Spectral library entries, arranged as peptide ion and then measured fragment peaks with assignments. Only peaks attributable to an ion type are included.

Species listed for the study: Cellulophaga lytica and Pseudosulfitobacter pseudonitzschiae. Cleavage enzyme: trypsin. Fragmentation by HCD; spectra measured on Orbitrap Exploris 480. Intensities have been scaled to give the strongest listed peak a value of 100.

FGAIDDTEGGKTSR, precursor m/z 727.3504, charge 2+
120.081 / 6.3 imm F
175.119 / 4.5 y1
177.103 / 2.6 a2
205.098 / 29.4 b2
242.151 / 3.8 internal-GAI
276.134 / 58.3 b3
361.224 / 18.3 a4
363.199 / 6.0 y3
389.219 / 4.3 b4
418.219 / 2.5 y8^2
475.731 / 7.1 y9^2
486.236 / 3.2 b5-H2O
504.248 / 3.1 b5
524.242 / 2.6 y10-H2O^2
533.244 / 11.6 y10^2
548.315 / 3.6 y5
580.784 / 4.1 y11-H2O^2
589.787 / 26.9 y11^2
605.337 / 30.2 y6
619.272 / 4.4 b6
625.305 / 24.5 y12^2
644.811 / 3.0 y13-H2O^2
653.815 / 24.4 y13^2
718.346 / 12.5 precursor-H2O^2
734.382 / 17.5 y7
835.428 / 30.0 y8
933.422 / 2.5 y9-NH3
950.453 / 32.9 y9
1047.472 / 6.0 y10-H2O
1048.460 / 4.9 y10-NH3
1065.482 / 100.0 y10
1178.562 / 18.6 y11
1249.607 / 4.0 y12
1306.632 / 4.2 y13
Probability: 99%